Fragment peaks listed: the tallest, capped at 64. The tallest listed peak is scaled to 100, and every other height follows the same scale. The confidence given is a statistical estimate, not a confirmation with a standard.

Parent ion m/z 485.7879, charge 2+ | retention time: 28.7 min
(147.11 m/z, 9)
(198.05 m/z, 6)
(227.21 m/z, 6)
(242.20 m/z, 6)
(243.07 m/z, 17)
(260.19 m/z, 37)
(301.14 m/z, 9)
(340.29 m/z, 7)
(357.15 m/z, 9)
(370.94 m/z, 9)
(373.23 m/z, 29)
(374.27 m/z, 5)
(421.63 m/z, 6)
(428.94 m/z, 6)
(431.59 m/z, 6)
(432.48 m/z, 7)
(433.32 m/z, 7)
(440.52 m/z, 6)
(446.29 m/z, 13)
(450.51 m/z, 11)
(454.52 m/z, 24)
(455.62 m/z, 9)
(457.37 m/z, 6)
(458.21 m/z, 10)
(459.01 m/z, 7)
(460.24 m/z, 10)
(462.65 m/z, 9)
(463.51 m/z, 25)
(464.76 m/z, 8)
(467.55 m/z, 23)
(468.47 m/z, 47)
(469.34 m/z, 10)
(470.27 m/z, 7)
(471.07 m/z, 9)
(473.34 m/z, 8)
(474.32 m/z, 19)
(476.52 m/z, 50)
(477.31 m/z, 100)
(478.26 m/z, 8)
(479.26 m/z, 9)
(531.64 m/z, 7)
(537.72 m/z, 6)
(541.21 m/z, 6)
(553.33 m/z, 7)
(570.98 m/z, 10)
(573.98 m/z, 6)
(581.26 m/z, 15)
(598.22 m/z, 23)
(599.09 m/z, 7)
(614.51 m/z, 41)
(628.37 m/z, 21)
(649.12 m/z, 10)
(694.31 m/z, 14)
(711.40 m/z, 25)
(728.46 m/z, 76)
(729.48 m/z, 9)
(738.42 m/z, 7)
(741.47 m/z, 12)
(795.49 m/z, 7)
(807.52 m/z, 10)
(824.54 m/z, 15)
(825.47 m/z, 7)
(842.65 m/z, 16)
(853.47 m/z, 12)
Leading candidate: (cam)-ANNQIILK [45%] or NQNIQIIK [40%]
Different peptides fit this precursor.
Neutral mass: 969.561 Da
Annotated peaks under the best match: 147.11: y1, 260.19: y2, 373.23: y3, 614.51: y5, 728.46: y6, 842.65: y7, 243.07: b2, 357.15: b3, 598.22: b5, 711.40: b6, 824.54: b7, 242.20: y2-H2O, 581.26: b5-NH3, 694.31: b6-NH3, 807.52: b7-NH3, 476.52: precursor-H2O++, 374.27: y3 13C, 599.09: b5 13C, 729.48: y6 13C

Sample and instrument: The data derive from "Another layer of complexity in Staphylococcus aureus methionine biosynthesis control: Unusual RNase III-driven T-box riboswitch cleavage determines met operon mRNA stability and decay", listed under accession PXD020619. Species sampled: Staphylococcus aureus subsp. aureus str. Newman. Proteins were cut into peptides with trypsin. Precursors were fragmented using CID. Fragment tolerance: 0.5 m/z.